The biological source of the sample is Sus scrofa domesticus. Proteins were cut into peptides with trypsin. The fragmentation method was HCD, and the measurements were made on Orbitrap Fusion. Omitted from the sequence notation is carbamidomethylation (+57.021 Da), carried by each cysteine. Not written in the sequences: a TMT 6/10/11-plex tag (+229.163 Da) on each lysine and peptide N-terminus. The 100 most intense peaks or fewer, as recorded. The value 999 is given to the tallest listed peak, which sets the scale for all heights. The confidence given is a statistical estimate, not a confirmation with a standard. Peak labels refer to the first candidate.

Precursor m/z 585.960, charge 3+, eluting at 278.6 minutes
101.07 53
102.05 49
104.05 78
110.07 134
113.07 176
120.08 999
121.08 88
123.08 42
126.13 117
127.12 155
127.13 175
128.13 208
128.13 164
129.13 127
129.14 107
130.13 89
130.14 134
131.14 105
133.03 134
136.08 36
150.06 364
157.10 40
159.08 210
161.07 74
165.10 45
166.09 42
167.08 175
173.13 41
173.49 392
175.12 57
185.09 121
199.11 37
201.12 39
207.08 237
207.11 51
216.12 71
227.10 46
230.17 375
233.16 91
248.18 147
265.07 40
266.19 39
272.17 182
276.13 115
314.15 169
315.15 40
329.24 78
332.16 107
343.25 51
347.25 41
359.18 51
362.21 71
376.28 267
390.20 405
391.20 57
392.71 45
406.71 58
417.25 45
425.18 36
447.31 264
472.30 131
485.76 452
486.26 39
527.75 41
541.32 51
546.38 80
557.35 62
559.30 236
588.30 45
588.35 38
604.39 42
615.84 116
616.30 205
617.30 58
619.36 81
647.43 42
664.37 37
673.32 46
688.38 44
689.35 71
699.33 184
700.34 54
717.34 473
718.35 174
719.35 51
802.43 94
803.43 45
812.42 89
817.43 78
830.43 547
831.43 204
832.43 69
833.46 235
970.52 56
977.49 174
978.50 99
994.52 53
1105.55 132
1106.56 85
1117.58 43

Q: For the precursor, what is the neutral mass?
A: 1754.858 Da, from (m/z − 1.00728) × 3.

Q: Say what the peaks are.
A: 101.07 is immonium Q, 102.05 is immonium E, 104.05 is immonium M, 120.08 is immonium F, 121.08 is immonium F 13C, 126.13 is reporter ion, 127.12 is reporter ion, 127.13 is reporter ion, 128.13 is reporter ion, 128.13 is reporter ion, 129.13 is reporter ion, 129.14 is reporter ion, 130.13 is reporter ion, 130.14 is reporter ion, 131.14 is reporter ion, 150.06 is y1, 207.08 is y2, 230.17 is cleaved tag, 314.15 is int. PSF-18, 315.15 is int. PSF-18 13C, 332.16 is int. PSF, 362.21 is a1, 390.20 is b1, 391.20 is b1 13C, 588.30 is a3, 616.30 is b3, 617.30 is b3 13C, 689.35 is a4, 699.33 is b4-18, 700.34 is b4-18 13C, 717.34 is b4, 718.35 is b4 13C, 719.35 is b4 13C2, 802.43 is a5, 803.43 is a5 13C, 812.42 is b5-18, 830.43 is b5, 831.43 is b5 13C, 832.43 is b5 13C2, 977.49 is b6, 978.50 is b6 13C, 1105.55 is b7, 1106.56 is b7 13C

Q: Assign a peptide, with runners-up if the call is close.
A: CPETLFQPSFIGM (99%)